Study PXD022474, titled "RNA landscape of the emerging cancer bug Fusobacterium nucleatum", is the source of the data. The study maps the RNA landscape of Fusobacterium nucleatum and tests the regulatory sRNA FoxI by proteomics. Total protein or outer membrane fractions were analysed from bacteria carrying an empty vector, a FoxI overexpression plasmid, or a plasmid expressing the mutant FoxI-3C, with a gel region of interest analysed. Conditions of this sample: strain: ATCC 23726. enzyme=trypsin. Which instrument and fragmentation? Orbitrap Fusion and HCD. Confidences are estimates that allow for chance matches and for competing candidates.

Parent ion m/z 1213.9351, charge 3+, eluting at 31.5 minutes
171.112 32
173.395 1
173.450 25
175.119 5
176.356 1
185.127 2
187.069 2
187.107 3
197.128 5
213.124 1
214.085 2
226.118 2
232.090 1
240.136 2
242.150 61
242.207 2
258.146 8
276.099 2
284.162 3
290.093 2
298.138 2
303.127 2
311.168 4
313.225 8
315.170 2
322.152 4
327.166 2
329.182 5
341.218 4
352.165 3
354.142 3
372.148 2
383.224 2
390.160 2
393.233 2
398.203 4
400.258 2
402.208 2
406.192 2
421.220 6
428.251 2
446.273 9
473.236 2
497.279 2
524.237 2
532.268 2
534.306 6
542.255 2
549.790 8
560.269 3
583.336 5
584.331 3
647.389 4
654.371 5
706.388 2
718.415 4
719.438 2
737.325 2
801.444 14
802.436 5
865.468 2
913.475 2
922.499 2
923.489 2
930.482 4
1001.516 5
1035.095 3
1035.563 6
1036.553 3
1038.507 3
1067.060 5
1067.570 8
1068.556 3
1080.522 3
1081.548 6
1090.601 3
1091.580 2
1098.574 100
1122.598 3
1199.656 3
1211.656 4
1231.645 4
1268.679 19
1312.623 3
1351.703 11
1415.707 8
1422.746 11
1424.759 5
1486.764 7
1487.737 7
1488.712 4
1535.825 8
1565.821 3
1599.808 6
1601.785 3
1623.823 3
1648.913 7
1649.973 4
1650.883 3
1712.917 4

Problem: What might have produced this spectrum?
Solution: GIAVSSGSAC[+57.0215]SSDSLQPSHVLLAM[+15.9949]GIPAEFAHGTLR
P(correct): 99%

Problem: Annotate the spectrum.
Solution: b2 at 171.112; y1 at 175.119; int. IA at 185.127; int. VS at 187.107; int. QP at 226.118; int. AVS-H2O at 240.136; b3 at 242.150; int. AVS at 258.146; int. PAE at 298.138; a4 at 313.225; int. PSH at 322.152; int. SLQ at 329.182; b4 at 341.218; a5 at 400.258; int. PSHV at 421.220; b5 at 428.251; y4 at 446.273; b6-H2O at 497.279; int. PSHVL at 534.306; y10^2 at 549.790; y5 at 583.336; int. PSHVLL at 647.389; y6 at 654.371; y7 at 801.444; y8 at 930.482; y9 at 1001.516; y20^2 at 1067.060; y20^2+i at 1067.570; y10-NH3 at 1081.548; y10 at 1098.574; y21-NH3^2 at 1122.598; y11 at 1211.656; y12 at 1268.679; y13 at 1415.707; y14-CH4SO at 1422.746; y14 at 1486.764; y16-CH4SO at 1648.913; y16 at 1712.917